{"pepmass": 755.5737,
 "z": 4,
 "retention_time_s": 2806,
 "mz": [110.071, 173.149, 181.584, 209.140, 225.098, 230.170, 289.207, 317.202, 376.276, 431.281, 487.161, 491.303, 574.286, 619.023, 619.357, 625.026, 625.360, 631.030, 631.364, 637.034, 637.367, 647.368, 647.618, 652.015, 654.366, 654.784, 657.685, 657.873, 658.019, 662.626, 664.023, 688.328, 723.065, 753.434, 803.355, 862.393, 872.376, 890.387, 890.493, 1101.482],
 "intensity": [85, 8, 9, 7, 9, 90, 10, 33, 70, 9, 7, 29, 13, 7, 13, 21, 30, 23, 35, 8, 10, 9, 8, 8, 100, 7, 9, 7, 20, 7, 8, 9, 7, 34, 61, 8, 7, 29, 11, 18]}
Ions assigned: {"376.276": "y1", "491.303": "y2", "654.366": "y3", "753.434": "y4", "890.493": "y5", "317.202": "b1", "574.286": "b3", "688.328": "b4", "803.355": "b5", "890.387": "b6", "1101.482": "b8", "872.376": "b6-H2O", "289.207": "a1", "862.393": "a6", "487.161": "int. PC(cam)ND", "110.071": "immonium H", "230.170": "whole tag"}
Best match: (tmt)-SPC(cam)NDSPNHS(ph)FNNM(ox)SDHVYDK(tmt)
Chance of being right: 55%
Lower-ranked matches: (tmt)-SPC(cam)NDSPNHSFNNM(ox)S(ph)DHVYDK(tmt) (45%)
The peaks do not settle the modification site.
Species: Plasmodium falciparum

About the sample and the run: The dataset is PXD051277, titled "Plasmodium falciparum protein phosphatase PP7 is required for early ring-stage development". This one is from Plasmodium falciparum 3D7. Sample details: strain: 3D7 DiCre PP7-HA:loxP; material: schizonts (saponin-lysed parasite pellet); medium: RPMI 1640 with Albumax II in human erythrocytes; extract: SMOAC phosphopeptide enrichment, basic reversed-phase fractionation; tmt channels: vehicle (DMSO) vs rapamycin-induced PP7 disruption, 5 each; fraction: fraction 4. Cleavage enzyme: trypsin. MS/MS on Orbitrap Eclipse, fragmentation by HCD.